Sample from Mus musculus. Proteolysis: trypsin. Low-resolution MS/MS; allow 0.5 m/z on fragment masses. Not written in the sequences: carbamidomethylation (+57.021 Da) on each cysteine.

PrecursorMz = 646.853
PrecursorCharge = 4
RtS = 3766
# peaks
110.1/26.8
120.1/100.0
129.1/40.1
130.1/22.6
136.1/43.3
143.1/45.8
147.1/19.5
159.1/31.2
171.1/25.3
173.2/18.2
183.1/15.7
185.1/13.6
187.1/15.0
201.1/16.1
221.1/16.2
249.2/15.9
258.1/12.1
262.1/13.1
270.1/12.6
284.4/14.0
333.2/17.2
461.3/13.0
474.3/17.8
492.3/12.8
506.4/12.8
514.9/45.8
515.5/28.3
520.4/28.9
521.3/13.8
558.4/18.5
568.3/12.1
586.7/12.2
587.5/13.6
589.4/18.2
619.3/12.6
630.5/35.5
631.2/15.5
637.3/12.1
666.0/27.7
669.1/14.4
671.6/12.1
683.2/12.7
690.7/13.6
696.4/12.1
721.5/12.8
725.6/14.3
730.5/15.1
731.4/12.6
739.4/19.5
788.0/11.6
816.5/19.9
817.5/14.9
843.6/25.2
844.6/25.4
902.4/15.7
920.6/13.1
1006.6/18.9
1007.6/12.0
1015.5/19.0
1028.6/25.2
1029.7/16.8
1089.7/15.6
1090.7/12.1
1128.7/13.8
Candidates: {"AVVLHPLLYTFASGSPDNIKQWK": "high"}
Modifications: none
Monoisotopic mass: 2583.3849 Da
Intensity explained: 58%
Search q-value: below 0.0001
From protein: Pleiotropic regulator 1 (Plrg1, Q922V4)
Protein positions: 376-398
Residues the ladder does not order: A1-V2, L4-H5, P6-L7, S13-G14, P16-D17, N18-I19
Peak assignments: 120.1 -> immonium F, 514.9 -> y8 2+, 143.1 -> a2, 136.1 -> immonium Y, 129.1 -> y1-H2O, 630.5 -> y11 2+, 159.1 -> immonium W, 520.4 -> b5, 666.0 -> y12 2+, 110.1 -> immonium H, 171.1 -> b2, 1028.6 -> y8, 843.6 -> b8, 816.5 -> y6, 147.1 -> y1, 739.4 -> y13 2+, 1006.6 -> b9, 558.4 -> y9 2+, 589.4 -> y4, 333.2 -> y2, 1029.7 -> y8 iso1, 1089.7 -> b10-H2O, 730.5 -> b7, 461.3 -> y3, 492.3 -> a5, 270.1 -> b3, 1090.7 -> b10-H2O iso1, 1007.6 -> b9 iso1